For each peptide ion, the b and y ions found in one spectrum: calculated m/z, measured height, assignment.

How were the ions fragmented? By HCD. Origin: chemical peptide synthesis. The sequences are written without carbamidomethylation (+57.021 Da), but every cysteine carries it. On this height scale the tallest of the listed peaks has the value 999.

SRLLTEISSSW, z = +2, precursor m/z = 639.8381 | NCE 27
(205.097 999) y1
(244.140 23) b2
(292.129 646) y2
(350.703 18) b6^2
(379.161 80) y3
(407.245 103) b7^2
(450.761 121) b8^2
(466.193 131) y4
(470.309 103) b4
(537.793 45) b10^2
(571.356 65) b5
(579.277 35) y5
(700.399 403) b6
(813.483 685) b7
(900.515 426) b8
(987.547 529) b9
(1074.579 911) b10

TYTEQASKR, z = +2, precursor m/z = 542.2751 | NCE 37
(175.119 906) y1
(265.118 351) b2
(410.220 320) y7^2
(589.342 672) y5
(718.384 485) y6
(819.432 999) y7

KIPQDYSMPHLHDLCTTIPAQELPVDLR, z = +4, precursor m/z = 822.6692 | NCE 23
(175.119 15) y1
(242.186 33) b2
(288.203 246) y2
(300.179 100) y5^2
(356.721 22) y6^2
(403.230 18) y3
(485.272 51) y8^2
(502.298 15) y4
(559.280 10) b14^3
(569.317 999) y10^2
(582.325 29) b5
(599.351 689) y5
(612.624 47) b15^3
(625.859 50) y11^2
(646.306 11) b16^3
(679.989 29) b17^3
(712.435 207) y6
(750.034 19) b19^3
(773.714 10) b20^3
(781.875 22) b13^2
(816.400 34) b21^3
(838.417 45) b14^2
(841.478 186) y7
(859.414 106) b22^3
(918.432 28) b15^2
(963.460 19) b8
(968.956 32) b16^2
(969.536 139) y8
(1019.480 221) b17^2
(1040.573 83) y9
(1076.022 801) b18^2
(1137.626 686) y10
(1160.067 66) b20^2
(1224.096 19) b21^2
(1250.710 10) y11
(1288.617 30) b22^2
(1310.656 10) b11
(1345.159 11) b23^2

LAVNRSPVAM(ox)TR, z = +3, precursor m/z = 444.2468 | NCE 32
(175.119 84) y1
(185.128 250) b2
(276.167 43) y2
(321.190 12) b6^2
(423.202 35) y3
(467.250 31) y8^2
(494.239 175) y4
(524.272 253) y9^2
(528.287 53) b10^2
(573.806 999) y10^2
(593.308 49) y5
(609.325 926) y11^2
(641.373 51) b6
(690.360 83) y6
(777.392 68) y7

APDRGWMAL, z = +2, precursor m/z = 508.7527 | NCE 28
(132.102 674) y1
(203.139 555) y2
(407.687 274) b7^2
(443.205 238) b8^2
(473.234 141) y8^2
(683.326 220) b6
(814.366 999) b7
(848.408 126) y7
(885.404 500) b8

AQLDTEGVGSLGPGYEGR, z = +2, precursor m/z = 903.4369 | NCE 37
(175.119 197) y1
(200.103 999) b2
(232.140 421) y2
(313.187 98) b3
(361.183 113) y3
(428.214 30) b4
(524.246 73) y4
(581.268 54) y5
(658.304 38) b6
(678.321 328) y6
(735.342 542) y7
(814.394 36) b8
(848.426 198) y8
(935.458 151) y9
(992.480 972) y10
(1091.548 129) y11
(1148.569 524) y12
(1277.612 154) y13
(1378.660 190) y14
(1493.687 153) y15
(1606.771 70) y16

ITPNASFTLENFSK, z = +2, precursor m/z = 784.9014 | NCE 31
(147.113 61) y1
(215.139 169) b2
(234.145 169) y2
(381.213 95) y3
(495.256 223) y4
(624.299 232) y5
(677.836 999) y12^2
(728.359 93) y13^2
(731.372 41) b7
(737.383 222) y6
(838.430 449) y7
(985.499 443) y8
(1072.531 563) y9
(1143.568 571) y10
(1257.611 373) y11
(1354.664 401) y12
(1455.711 17) y13

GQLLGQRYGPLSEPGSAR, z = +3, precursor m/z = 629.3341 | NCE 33
(175.119 59) y1
(186.087 676) b2
(244.135 77) y5^2
(299.171 282) b3
(333.188 8) y3
(390.210 37) y4
(412.255 10) b4
(457.241 19) y9^2
(487.262 492) y5
(487.264 492) b9^2
(616.305 48) y6
(645.333 57) y12^2
(703.337 192) y7
(709.363 84) y13^2
(737.873 999) y14^2
(753.437 8) b7
(794.416 907) y15^2
(816.421 35) y8
(850.958 731) y16^2
(913.474 57) y9
(970.495 63) y10
(973.521 46) b9
(1133.559 44) y11